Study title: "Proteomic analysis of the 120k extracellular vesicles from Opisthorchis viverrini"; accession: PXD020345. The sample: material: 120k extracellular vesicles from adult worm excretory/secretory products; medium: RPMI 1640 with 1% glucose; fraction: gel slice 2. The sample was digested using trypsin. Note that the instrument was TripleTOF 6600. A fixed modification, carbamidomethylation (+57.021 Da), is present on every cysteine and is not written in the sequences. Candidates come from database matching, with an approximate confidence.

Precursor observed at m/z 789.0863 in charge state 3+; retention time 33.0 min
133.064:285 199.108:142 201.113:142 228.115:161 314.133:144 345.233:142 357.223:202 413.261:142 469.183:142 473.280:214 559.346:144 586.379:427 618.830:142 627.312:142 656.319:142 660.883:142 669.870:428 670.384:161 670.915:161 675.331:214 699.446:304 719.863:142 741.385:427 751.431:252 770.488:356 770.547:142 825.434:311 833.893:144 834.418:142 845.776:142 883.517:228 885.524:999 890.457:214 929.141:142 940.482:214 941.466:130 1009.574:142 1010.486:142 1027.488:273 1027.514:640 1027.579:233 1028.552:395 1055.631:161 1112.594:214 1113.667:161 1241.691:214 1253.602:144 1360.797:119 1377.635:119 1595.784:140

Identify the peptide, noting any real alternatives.
  VTRPSGNLDSPEGGLDALLQVAR (prob. 99%)

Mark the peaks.
SPE internal	314.133
b3	357.223
y4	473.280
b12^2	627.312
y13^2	669.870
b14-18^2	675.331
y6	699.446
y7	770.488
b17^2	833.893
y8	885.524
b18^2	890.457
b9	940.482
b10-17	1010.486
b10	1027.514
y10	1055.631
y12	1241.691
b12	1253.602
b16	1595.784

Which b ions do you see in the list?
b3, b9, b10, b12, b16, b17 and b18.

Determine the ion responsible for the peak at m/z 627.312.
It is b12^2 at m/z 627.312: the first 12 residues (VTRPSGNLDSPE), charge 2+.

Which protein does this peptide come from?
Integrin beta (T265_06942, A0A074ZIS4), residues 234 to 256; the same sequence is also encoded elsewhere (other genes: 1).

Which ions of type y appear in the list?
y4, y6, y7, y8, y10, y12 and y13.